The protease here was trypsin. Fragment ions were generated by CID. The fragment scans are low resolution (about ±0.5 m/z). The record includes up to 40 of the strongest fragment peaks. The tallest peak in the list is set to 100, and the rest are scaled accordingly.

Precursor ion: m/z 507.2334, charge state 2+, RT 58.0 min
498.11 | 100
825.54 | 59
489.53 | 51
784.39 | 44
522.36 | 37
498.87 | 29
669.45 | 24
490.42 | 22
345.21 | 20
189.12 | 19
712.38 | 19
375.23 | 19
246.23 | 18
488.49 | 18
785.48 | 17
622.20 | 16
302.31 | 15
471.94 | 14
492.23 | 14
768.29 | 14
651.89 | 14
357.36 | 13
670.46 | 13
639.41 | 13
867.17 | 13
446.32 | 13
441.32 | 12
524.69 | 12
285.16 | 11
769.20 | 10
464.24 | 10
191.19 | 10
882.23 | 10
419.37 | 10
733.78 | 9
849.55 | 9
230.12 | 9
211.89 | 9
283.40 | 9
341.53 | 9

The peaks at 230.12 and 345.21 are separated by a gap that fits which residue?
The two peaks differ by 115.09; this matches aspartate (D), residue mass 115.03.

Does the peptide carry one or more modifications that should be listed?
No, nothing to report.

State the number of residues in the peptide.
The peptide has 8 residues.

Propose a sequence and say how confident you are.
* DNDFFEVK (very strong)

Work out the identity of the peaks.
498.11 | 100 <precursor-H2O 2+>
825.54 | 59 <unassigned>
489.53 | 51 <unassigned>
784.39 | 44 <y6>
522.36 | 37 <y4>
498.87 | 29 <unassigned>
669.45 | 24 <y5>
490.42 | 22 <unassigned>
345.21 | 20 <b3>
189.12 | 19 <unassigned>
712.38 | 19 <unassigned>
375.23 | 19 <y3>
246.23 | 18 <y2>
488.49 | 18 <unassigned>
785.48 | 17 <y6 isotope>
622.20 | 16 <b5-NH3>
302.31 | 15 <unassigned>
471.94 | 14 <unassigned>
492.23 | 14 <b4>
768.29 | 14 <b6>
651.89 | 14 <unassigned>
357.36 | 13 <unassigned>
670.46 | 13 <y5 isotope>
639.41 | 13 <b5>
867.17 | 13 <unassigned>
446.32 | 13 <unassigned>
441.32 | 12 <unassigned>
524.69 | 12 <unassigned>
285.16 | 11 <unassigned>
769.20 | 10 <unassigned>
464.24 | 10 <a4>
191.19 | 10 <unassigned>
882.23 | 10 <unassigned>
419.37 | 10 <unassigned>
733.78 | 9 <unassigned>
849.55 | 9 <unassigned>
230.12 | 9 <b2>
211.89 | 9 <unassigned>
283.40 | 9 <unassigned>
341.53 | 9 <unassigned>